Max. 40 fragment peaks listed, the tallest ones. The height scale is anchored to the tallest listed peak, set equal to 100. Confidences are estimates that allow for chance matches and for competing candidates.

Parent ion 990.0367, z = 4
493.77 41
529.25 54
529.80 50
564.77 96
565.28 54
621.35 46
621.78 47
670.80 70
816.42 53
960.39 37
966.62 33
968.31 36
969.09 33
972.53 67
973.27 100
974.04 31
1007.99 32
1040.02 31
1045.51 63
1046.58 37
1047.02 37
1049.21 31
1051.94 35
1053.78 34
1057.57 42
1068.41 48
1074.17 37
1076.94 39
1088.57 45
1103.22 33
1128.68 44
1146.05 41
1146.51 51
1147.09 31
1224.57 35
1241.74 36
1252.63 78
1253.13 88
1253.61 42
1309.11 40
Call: [TMTpro]-YQGYIGAALVLGGVDVTGPHLYSIYPHGSTDK[TMTpro] (prob. 0.90)
Calculated mass: 3956.0969 Da
Precursor error: +5.2 ppm
Intensity explained: 28%
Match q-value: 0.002
Order taken from the database: Y1-Y4, I5-A7, G12-V14, V16-Y25, P26-K32
Ions assigned: y21^2 1253.13; y7 1045.51; b4 816.42; y18^2 1146.51; y17^2 1088.57; b8 1128.68; b7 1057.57; y22^2 1309.11; y7+i 1046.58; b9 1241.74; y20^2 or b9-NH3 1224.57

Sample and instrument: The sample analysed here came from Macaca mulatta. The protease here was trypsin. The mass spectrometer used for acquisition was Orbitrap Fusion. Low-resolution MS/MS; allow 0.5 m/z on fragment masses.